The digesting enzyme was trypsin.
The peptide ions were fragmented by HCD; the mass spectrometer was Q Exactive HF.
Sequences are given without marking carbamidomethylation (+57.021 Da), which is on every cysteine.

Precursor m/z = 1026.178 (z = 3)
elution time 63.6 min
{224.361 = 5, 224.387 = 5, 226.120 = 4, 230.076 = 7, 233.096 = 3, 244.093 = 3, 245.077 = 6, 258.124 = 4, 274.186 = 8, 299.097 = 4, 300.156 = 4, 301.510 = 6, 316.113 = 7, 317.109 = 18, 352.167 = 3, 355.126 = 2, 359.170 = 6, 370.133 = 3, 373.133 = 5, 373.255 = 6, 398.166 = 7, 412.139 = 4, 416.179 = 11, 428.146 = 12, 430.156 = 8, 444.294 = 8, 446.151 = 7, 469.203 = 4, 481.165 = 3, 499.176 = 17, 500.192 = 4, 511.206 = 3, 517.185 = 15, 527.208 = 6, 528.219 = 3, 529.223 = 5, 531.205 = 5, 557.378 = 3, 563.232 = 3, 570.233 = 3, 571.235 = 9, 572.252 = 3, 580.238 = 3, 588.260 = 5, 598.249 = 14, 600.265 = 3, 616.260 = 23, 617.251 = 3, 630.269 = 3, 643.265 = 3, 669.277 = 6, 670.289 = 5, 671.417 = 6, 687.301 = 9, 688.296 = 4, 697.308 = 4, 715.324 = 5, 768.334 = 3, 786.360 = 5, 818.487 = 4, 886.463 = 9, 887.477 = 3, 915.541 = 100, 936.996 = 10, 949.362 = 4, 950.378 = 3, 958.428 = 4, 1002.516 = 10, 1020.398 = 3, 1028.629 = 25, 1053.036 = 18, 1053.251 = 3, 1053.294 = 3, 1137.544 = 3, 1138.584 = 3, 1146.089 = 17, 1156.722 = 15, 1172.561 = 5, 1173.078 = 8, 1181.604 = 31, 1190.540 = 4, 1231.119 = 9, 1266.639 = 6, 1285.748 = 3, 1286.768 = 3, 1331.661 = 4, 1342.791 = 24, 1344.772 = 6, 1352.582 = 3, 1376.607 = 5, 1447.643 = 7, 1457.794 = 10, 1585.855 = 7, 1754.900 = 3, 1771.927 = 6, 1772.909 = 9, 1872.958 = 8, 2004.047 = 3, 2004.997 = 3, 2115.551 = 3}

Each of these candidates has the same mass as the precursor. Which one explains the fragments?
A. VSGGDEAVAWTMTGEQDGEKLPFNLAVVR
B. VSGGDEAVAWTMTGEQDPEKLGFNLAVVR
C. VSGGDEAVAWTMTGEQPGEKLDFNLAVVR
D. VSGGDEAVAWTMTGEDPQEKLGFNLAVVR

VSGGDEAVAWTMTGEQDGEKLPFNLAVVR, choice A. Matched fragment ions of the b and y series: 28 for A, 24 for B, 23 for C and 22 for D.

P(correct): 99%
Peak annotations:
m/z 274.19: y2
m/z 373.26: y3
m/z 444.29: y4
m/z 557.38: y5
m/z 671.42: y6
m/z 818.49: y7
m/z 915.54: y8
m/z 1028.63: y9
m/z 1156.72: y10
m/z 1285.75: y11
m/z 1342.79: y12
m/z 1457.79: y13
m/z 1585.86: y14
m/z 1771.93: y16
m/z 886.46: y16²⁺
m/z 1872.96: y17
m/z 937.00: y17²⁺
m/z 2004.05: y18
m/z 1002.52: y18²⁺
m/z 1053.04: y19²⁺
m/z 1146.09: y20²⁺
m/z 1181.60: y21²⁺
m/z 1231.12: y22²⁺
m/z 1266.64: y23²⁺
m/z 416.18: b5
m/z 616.26: b7
m/z 715.32: b8
m/z 786.36: b9
m/z 1754.90: y16-NH3
m/z 1137.54: y20-NH3²⁺
m/z 1173.08: y21-NH3²⁺
m/z 226.12: b3-H2O
m/z 398.17: b5-H2O
m/z 527.21: b6-H2O
m/z 598.25: b7-H2O
m/z 697.31: b8-H2O
m/z 588.26: a7
m/z 230.08: GGD internal
m/z 233.10: TM internal
m/z 244.09: QD internal
m/z 245.08: DE internal
m/z 258.12: AW internal
m/z 300.16: EAV internal
m/z 316.11: DEA internal
m/z 317.11: SGGD internal
m/z 355.13: EQD-H2O internal
m/z 359.17: AWT internal
m/z 373.13: EQD internal
m/z 430.16: GEQD internal